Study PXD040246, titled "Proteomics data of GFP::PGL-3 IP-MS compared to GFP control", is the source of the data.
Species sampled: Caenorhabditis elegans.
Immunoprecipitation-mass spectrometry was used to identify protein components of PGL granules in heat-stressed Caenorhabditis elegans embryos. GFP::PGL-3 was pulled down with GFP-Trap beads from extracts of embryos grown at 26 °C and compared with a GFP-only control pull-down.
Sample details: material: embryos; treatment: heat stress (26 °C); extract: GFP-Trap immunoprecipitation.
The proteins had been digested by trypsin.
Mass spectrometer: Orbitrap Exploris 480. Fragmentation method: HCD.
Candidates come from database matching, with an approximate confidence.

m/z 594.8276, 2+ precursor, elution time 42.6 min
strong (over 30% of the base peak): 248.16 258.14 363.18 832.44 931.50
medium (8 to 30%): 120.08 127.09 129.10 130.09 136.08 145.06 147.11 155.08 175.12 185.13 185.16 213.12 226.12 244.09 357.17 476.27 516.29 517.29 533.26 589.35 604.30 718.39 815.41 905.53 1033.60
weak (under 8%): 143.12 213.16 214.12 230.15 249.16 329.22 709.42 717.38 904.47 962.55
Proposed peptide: SGLVNELIDTK
Chance of being right: 0.99
Error: +0.7 ppm
Matched intensity: 71%
Species: Caenorhabditis elegans
Order taken from the database: S1-G2
Peak labels: 129.10 (y1-H2O) | 130.09 (y1-NH3) | 145.06 (b2) | 147.11 (y1) | 185.16 (internal LV-CO) | 213.16 (internal LV) | 214.12 (internal VN) | 230.15 (a3) | 244.09 (internal NE) | 248.16 (y2) | 258.14 (b3) | 357.17 (internal NEL) | 363.18 (y3) | 476.27 (y4) | 589.35 (y5) | 718.39 (y6) | 815.41 (y7-NH3) | 832.44 (y7) | 931.50 (y8)